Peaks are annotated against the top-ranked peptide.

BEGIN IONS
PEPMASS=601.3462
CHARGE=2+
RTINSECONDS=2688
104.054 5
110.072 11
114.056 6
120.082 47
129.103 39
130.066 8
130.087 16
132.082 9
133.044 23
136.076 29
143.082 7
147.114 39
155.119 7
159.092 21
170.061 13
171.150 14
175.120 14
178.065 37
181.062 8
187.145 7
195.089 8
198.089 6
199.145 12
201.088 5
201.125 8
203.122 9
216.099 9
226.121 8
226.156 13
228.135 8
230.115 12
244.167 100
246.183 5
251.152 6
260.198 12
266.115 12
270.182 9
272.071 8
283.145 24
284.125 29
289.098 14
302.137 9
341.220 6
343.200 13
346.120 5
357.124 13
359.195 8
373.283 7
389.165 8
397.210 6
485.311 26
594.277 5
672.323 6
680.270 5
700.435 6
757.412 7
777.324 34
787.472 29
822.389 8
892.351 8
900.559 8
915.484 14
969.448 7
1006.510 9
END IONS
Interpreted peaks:
b1	114.056
y1-H2O	129.103
y1-NH3	130.087
y1	147.114
b2	201.088
y2	260.198
b3-H2O	284.125
b3	302.137
b7²⁺	359.195
b4-H2O	397.210
y4	485.311
y6	700.435
y7	787.472
y8	900.559
Suggested sequence: [Acetyl]-ASTISSKPQLK
Confidence: almost certain
Not ruled out: none found
Modifications: acetylation on the N-terminus; Elemental formula: C52H92N14O18; Share of listed intensity explained: 26%; Bonds covered: 8 of 10; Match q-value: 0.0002; From protein: Dolichyl-diphosphooligosaccharide--protein glycosyltransferase subunit STT3 (STT3, Q5ALU8); Organism: Candida albicans; Observed mass: 1200.678 Da; Order taken from the database: S6-K7, P8-Q9

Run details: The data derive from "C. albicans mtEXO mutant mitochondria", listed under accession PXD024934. The sample was taken from Candida albicans. Conditions of this sample: material: isolated mitochondria; extract: FASP trypsin digest. Proteolysis: trypsin. Acquisition details: instrument LTQ Orbitrap Elite, fragmentation HCD.